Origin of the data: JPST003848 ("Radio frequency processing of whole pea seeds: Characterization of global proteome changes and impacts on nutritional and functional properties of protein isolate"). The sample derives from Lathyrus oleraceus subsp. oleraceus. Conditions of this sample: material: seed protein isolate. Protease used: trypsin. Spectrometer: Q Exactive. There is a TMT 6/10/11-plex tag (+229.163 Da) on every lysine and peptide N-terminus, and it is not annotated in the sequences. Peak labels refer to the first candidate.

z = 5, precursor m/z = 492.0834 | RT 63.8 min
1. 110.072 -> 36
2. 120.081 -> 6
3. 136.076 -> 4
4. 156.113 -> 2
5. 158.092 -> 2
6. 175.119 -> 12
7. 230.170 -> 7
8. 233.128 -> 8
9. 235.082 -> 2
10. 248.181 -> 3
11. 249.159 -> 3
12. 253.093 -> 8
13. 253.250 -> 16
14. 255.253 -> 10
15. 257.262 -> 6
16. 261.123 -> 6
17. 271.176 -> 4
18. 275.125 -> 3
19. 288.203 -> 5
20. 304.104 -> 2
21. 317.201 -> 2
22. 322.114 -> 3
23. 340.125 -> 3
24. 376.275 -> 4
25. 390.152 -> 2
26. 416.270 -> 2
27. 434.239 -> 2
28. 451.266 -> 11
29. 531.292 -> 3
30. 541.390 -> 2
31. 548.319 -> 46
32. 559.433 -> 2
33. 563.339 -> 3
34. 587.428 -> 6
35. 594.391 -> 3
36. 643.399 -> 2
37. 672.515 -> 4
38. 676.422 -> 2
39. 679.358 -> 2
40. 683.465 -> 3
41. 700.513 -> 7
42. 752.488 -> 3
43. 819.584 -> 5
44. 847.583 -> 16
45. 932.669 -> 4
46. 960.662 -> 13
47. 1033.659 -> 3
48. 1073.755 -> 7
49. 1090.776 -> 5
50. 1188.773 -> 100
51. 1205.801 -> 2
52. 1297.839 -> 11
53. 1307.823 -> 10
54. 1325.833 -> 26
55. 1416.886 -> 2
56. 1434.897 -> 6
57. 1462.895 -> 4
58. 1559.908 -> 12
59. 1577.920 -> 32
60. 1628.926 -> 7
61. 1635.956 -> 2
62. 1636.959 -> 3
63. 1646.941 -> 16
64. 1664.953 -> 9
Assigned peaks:
175.12: y1
288.20: y2
451.27: y3
548.32: y4
679.36: y5
587.43: b1
700.51: b2
847.58: b3
960.66: b4
1073.76: b5
1188.77: b6
1325.83: b7
1462.90: b8
1577.92: b9
1664.95: b10
158.09: y1-NH3
271.18: y2-NH3
434.24: y3-NH3
531.29: y4-NH3
1307.82: b7-H2O
1559.91: b9-H2O
1646.94: b10-H2O
559.43: a1
672.52: a2
819.58: a3
932.67: a4
1297.84: a7
1434.90: a8
1636.96: a10
233.13: internal PY-CO
253.09: internal DH
261.12: internal PY
275.13: internal HH
322.11: internal HDS-H2O
340.13: internal HDS
390.15: internal DHH
110.07: Imm-H
120.08: Imm-F
136.08: Imm-Y
230.17: cleaved tag
Proposed peptides:
1. KLFLLDHHDSIMPYLR: moderate
2. KLFILDHHDSLMPYLR: very weak
Measured neutral mass: 2455.381 Da